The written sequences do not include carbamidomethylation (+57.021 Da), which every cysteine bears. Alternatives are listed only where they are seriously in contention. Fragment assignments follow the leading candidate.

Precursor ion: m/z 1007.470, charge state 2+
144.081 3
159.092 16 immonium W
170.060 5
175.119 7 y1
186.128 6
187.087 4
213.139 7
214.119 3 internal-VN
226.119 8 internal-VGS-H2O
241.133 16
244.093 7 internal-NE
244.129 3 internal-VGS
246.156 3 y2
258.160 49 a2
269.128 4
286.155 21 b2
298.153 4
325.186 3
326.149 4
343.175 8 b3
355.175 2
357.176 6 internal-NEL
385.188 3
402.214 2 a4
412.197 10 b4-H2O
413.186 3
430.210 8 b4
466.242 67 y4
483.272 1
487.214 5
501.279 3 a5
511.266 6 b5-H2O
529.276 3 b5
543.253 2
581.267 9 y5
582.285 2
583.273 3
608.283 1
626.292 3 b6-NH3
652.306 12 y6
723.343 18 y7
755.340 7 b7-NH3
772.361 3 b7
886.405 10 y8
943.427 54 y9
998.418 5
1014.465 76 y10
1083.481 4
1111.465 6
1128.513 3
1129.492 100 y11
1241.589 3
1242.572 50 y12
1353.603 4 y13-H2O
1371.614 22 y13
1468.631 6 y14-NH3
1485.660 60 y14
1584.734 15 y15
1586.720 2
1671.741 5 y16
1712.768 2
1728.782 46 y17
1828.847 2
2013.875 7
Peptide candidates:
- WVGSVNELN[+0.9840]AGYAADGYAR - near certain, 99%
PTMs: deamidation on N9
Molecular formula: C89H128N24O30
Share of listed intensity explained: 87%
From protein: Pyruvate decarboxylase (BJF96_g10023, A0A2J8D0J1)
Position in protein: 53-71
Observed mass: 2012.925 Da
Order taken from the database: W1-V2, G16-Y17

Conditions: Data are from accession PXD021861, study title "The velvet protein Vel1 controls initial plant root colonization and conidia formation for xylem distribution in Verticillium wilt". The origin of the sample is Verticillium dahliae JR2. Sample conditions: strain: JR2; material: mycelium; medium: potato dextrose medium; time: 72 h growth; extract: GFP-Trap affinity pull-down. Digestion of the proteins employed trypsin. Instrument for these spectra: Q Exactive HF. Fragment m/z values are singly charged equivalents where a charge could be assigned, and as recorded otherwise.